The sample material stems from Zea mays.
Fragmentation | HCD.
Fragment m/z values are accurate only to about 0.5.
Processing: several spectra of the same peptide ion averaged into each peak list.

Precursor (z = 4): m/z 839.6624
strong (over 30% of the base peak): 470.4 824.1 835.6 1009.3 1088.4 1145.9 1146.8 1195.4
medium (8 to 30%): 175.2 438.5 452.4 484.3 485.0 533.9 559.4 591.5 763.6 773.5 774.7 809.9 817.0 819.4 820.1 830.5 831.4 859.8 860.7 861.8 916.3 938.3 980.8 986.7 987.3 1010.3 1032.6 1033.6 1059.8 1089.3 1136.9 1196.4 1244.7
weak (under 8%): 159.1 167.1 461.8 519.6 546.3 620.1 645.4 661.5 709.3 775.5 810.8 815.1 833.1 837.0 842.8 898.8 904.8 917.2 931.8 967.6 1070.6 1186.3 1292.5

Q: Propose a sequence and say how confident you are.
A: M[Oxidation]GGHFVQGHVDGTGEIVAFRPDGDSLWVTVR (99%)

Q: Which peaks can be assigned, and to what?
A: 175.2 = y1 | 1032.6 = y9 | 1244.7 = y11 | 774.7 = y13++ | 809.9 = y14++ | 859.8 = y15++ | 916.3 = y16++ | 980.8 = y17++ | 1009.3 = y18++ | 1059.8 = y19++ | 1088.4 = y20++ | 1145.9 = y21++ | 1195.4 = y22++ | 986.7 = y27+++ | 1070.6 = y30+++ | 546.3 = b5 | 645.4 = b6 | 830.5 = b8 | 967.6 = b9 | 484.3 = b9++ | 533.9 = b10++ | 591.5 = b11++ | 620.1 = b12++ | 763.6 = b15++ | 820.1 = b16++ | 1136.9 = y21-H2O++ | 1186.3 = y22-H2O++ | 773.5 = y6 or b7 | 835.6 = parent-H2O++++ | 159.1 = Imm-W | 1033.6 = y9 13C

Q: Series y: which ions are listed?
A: y1, y9, y11, y13, y14, y15, y16, y17, y18, y19, y20, y21, y22, y27 and y30.